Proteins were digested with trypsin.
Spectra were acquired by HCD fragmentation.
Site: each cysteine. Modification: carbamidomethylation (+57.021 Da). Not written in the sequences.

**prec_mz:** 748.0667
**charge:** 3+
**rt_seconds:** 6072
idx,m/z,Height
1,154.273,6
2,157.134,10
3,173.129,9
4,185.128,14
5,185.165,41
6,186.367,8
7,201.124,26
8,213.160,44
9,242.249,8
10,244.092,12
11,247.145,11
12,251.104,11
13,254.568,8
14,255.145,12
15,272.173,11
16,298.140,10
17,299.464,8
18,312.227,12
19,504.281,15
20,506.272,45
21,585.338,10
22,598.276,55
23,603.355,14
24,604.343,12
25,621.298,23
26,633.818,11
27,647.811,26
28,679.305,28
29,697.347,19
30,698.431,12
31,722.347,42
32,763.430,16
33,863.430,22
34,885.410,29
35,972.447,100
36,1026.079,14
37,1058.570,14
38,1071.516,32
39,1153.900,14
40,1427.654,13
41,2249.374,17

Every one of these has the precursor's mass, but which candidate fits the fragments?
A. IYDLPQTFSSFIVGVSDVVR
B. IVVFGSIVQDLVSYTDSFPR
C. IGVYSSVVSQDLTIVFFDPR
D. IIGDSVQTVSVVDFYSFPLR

Option B. A count of matched b and y ions gives 0 for A, 12 for B, 1 for C and 0 for D.

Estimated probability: 0.99
Annotation:
- 173.129: int SI-CO
- 185.165: a2+
- 201.124: int SI
- 213.160: b2+
- 244.092: int QD
- 247.145: int VF
- 251.104: int SY
- 255.145: y2-NH3+
- 272.173: y2+
- 312.227: b3+
- 506.272: y4+
- 585.338: b6-H2O+
- 603.355: b6+
- 621.298: y5+
- 698.431: b7-H2O+
- 722.347: y6+
- 885.410: y7+
- 972.447: y8+
- 1058.570: b10+
- 1071.516: y9+
- 1427.654: y12+